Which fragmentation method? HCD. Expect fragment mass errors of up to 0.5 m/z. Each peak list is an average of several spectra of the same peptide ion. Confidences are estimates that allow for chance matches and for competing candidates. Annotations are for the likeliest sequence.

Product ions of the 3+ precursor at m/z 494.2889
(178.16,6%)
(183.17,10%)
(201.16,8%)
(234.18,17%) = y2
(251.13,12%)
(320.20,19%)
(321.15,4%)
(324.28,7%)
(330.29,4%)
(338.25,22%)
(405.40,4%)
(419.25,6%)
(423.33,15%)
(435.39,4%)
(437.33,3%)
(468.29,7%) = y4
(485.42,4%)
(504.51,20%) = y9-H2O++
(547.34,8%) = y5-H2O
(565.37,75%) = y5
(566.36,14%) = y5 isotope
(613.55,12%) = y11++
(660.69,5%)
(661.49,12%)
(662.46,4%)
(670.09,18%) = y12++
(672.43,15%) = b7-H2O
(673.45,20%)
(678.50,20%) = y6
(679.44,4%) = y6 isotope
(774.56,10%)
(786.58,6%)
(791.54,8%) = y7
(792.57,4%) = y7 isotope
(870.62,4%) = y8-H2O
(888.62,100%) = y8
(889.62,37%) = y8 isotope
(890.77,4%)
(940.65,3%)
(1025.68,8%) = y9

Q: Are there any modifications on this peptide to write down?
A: No modifications to list.

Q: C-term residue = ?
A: Lysine [K].

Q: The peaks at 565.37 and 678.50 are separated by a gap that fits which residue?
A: A residue mass of 113.08, that of leucine or isoleucine (L/I), matches the observed gap of 113.13.

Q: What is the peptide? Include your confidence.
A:
#1 AALSIHPILPSFSK: 99%

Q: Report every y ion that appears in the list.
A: y2, y4, y5, y6, y7, y8, y9, y11 and y12.

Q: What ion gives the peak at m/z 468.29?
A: Peak m/z 468.29 -> y4: the last 4 residues (SFSK), charge 1+.